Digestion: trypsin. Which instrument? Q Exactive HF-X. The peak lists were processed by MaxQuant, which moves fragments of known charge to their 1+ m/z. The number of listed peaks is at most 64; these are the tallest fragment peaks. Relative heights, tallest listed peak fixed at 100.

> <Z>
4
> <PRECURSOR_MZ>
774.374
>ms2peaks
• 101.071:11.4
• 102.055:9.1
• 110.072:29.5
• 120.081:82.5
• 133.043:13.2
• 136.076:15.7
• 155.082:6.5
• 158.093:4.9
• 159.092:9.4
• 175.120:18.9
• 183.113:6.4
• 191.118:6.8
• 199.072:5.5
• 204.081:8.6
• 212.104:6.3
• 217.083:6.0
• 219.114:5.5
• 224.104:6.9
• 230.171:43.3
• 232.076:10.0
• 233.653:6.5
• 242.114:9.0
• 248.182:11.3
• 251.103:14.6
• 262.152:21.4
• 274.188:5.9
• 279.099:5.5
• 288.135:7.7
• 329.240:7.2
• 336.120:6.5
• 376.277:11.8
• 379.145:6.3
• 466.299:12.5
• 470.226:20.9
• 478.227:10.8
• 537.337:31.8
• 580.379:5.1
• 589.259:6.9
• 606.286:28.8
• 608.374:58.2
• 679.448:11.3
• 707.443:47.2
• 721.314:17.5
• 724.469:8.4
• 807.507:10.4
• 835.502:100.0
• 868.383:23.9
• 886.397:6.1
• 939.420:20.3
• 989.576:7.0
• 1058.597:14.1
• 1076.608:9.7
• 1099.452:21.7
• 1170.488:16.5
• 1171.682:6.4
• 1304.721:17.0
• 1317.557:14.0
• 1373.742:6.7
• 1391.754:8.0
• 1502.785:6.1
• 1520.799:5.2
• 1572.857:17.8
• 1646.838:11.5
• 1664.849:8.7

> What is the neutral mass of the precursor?
Taking the proton mass 1.00728 off the m/z and then multiplying by 4 gives 3093.467 Da.

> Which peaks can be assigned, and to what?
m/z 175.120: y1 +R
m/z 262.152: y2 +S
m/z 478.227: y4 +SE
m/z 606.286: y5 +Q
m/z 721.314: y6 +D
m/z 868.383: y7 +F
m/z 939.420: y8 +A
m/z 1099.452: y9 +C(cam)
m/z 1170.488: y10 +A
m/z 1317.557: y11 +F
m/z 329.240: b1 +(tmt)-V
m/z 466.299: b2 +H
m/z 233.653: b2(2+)
m/z 537.337: b3 +A
m/z 608.374: b4 +A
m/z 707.443: b5 +V
m/z 835.502: b6 +Q
m/z 989.576: b8 +PG
m/z 1076.608: b9 +S
m/z 1304.721: b11 +LD
m/z 1391.754: b12 +S
m/z 1520.799: b13 +E
m/z 1664.849: b15 +SG
m/z 158.093: y1-17
m/z 589.259: y5-17
m/z 1058.597: b9-18
m/z 1171.682: b10-18
m/z 1373.742: b12-18
m/z 1502.785: b13-18
m/z 1646.838: b15-18
m/z 580.379: a4
m/z 679.448: a5
m/z 807.507: a6
m/z 155.082: internal PG
m/z 191.118: internal FA-28
m/z 199.072: internal SE-18
m/z 204.081: internal AC(cam)-28
m/z 217.083: internal SE
m/z 219.114: internal FA
m/z 224.104: internal PGS-18
m/z 232.076: internal AC(cam)
m/z 242.114: internal PGS
m/z 379.145: internal FAC(cam)
m/z 470.226: internal PGSLD
m/z 101.071: Imm-Q
m/z 102.055: Imm-E
m/z 110.072: Imm-H
m/z 120.081: Imm-F
m/z 133.043: Imm-C(cam)
m/z 230.171: intact tag

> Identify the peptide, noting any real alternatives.
(tmt)-VHAAVQPGSLDSESGIFAC(cam)AFDQSESR
ID confidence: very strong, 99%
Also possible: none close